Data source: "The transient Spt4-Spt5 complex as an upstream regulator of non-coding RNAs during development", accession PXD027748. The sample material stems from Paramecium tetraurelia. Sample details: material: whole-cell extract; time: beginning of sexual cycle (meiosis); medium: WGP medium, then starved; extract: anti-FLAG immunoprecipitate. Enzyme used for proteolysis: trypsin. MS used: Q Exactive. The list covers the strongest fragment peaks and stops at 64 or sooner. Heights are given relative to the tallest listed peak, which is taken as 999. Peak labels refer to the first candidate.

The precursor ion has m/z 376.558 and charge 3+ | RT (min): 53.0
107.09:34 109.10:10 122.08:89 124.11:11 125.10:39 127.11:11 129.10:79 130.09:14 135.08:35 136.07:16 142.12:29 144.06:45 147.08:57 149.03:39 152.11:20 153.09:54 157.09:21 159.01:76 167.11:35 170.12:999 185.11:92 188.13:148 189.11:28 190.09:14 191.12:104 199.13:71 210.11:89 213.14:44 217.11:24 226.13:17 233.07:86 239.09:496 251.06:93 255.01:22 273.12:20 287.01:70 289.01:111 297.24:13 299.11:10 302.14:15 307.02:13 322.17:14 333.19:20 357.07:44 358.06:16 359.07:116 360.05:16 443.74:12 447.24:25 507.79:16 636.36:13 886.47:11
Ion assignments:
447.24	y3
333.19	y2
507.79	y8++
130.09	y1-NH3
443.74	y7++
886.47	y7
Top hit: LKPQTINWK
Estimated confidence: 0.90
Calculated mass: 1126.6499 Da
Intensity explained: 3%
Bond coverage: 4 of 8
Observed mass: 1126.652 Da